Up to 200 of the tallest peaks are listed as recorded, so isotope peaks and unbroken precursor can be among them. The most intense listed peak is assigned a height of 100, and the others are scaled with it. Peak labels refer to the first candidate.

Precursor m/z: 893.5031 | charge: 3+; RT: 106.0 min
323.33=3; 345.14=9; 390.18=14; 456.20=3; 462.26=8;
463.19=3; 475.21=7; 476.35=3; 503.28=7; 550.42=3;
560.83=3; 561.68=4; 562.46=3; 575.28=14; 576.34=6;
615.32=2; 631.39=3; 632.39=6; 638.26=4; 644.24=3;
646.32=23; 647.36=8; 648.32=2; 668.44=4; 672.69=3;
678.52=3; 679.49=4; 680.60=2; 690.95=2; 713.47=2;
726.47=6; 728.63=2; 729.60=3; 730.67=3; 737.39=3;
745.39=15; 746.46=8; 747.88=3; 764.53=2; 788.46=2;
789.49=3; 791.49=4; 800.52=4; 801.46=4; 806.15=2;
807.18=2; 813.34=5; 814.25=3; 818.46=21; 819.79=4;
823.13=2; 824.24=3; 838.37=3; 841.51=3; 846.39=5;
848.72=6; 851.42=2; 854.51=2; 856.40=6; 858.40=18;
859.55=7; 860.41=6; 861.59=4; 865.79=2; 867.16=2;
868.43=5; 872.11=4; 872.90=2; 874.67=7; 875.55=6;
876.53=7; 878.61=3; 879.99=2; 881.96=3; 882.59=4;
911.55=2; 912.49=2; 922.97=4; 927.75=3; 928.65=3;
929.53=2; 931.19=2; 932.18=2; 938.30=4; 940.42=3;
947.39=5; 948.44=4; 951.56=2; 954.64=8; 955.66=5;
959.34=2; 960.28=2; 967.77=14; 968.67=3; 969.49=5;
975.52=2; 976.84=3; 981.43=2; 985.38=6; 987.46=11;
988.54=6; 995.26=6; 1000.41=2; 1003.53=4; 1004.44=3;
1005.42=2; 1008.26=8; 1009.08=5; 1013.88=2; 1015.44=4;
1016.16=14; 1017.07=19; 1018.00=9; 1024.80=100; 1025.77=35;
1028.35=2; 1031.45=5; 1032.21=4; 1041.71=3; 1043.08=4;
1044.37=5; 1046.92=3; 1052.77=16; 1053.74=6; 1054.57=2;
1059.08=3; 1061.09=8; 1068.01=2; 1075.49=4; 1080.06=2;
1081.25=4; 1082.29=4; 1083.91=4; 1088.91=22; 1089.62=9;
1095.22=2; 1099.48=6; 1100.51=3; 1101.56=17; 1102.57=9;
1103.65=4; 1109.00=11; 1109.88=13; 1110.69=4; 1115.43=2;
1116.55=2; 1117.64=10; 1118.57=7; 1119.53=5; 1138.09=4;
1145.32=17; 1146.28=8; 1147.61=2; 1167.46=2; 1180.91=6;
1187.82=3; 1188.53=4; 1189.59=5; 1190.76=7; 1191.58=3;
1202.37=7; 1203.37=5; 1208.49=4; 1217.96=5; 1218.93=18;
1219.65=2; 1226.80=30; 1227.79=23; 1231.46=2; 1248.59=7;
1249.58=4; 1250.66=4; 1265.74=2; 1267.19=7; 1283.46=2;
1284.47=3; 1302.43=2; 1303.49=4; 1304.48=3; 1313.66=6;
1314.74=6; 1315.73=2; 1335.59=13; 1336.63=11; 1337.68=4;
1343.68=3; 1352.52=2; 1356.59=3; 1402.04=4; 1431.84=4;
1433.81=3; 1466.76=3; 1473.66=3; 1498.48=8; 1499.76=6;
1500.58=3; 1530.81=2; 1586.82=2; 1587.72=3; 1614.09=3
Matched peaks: 462.26 = y3 +WEK, 575.28 = y4 +L, 646.32 = y5 +A, 745.39 = y6 +V, 858.40 = y7 +L, 987.46 = y8 +E, 1101.56 = y9 +N, 1248.59 = y10 +F, 1335.59 = y11 +S, 1024.80 = y17 2+, 1088.91 = y18 2+ +K, 1145.32 = y19 2+ +I, 1226.80 = y20 2+ +Y, 818.46 = y20 3+, 390.18 = b3 +ILY, 503.28 = b4 +I, 631.39 = b5 +K, 1343.68 = b11, 967.77 = b16 2+, 1017.07 = b17 2+ +V, 1052.77 = b18 2+ +A, 1109.00 = b19 2+ +L, 463.19 = y3 13C, 576.34 = y4 13C, 647.36 = y5 13C, 746.46 = y6 13C, 859.55 = y7 13C, 988.54 = y8 13C, 1102.57 = y9 13C, 1249.58 = y10 13C, 1336.63 = y11 13C
Call: ILYIKPPKNIYSFNELVALWEK
Assignment confidence: confident, 99%
Mods: none | Precursor error: -0.3 ppm | Matched intensity: 39% | Species: Pisum sativum | Order not shown by the fragments: P6-Y11, W20-K22

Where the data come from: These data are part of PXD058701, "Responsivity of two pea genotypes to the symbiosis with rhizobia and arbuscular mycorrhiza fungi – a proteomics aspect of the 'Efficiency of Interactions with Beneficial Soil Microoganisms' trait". Sample organism: Lathyrus oleraceus. Experimental condition: strain: k-8274 (cv. Vendevil, highly responsive); material: root; treatment: Rhizobium leguminosarum bv. viciae RCAM 1026 + arbuscular mycorrhizal fungi; time: 4 weeks growth; medium: non-sterile soil. Protease used: trypsin. The peptide ions were fragmented by CID; the mass spectrometer was LTQ Orbitrap. Fragment tolerance: 0.5 m/z.